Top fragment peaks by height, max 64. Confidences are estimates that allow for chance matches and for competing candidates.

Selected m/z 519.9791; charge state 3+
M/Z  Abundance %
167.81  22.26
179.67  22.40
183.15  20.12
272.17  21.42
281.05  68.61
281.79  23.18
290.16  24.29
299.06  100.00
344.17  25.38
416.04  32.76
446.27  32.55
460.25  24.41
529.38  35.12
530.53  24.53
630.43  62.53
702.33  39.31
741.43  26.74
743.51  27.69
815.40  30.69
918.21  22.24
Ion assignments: y4 at 529.38, y5 at 630.43, y6 at 743.51, b6 at 702.33, b7 at 815.40
Match: KEVSEEILTILRK [probable, 90%]
Mods: none
Calculated mass: 1556.9138 Da
Mass error: +1.1 ppm
Share of listed intensity explained: 28%
Bonds covered: 4 of 12
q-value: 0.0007
Residues whose order the peaks leave open: K1-E6, I10-K13

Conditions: The sample comes from Mus musculus. Enzyme used for proteolysis: trypsin. Acquired on Orbitrap Exploris 480 with HCD.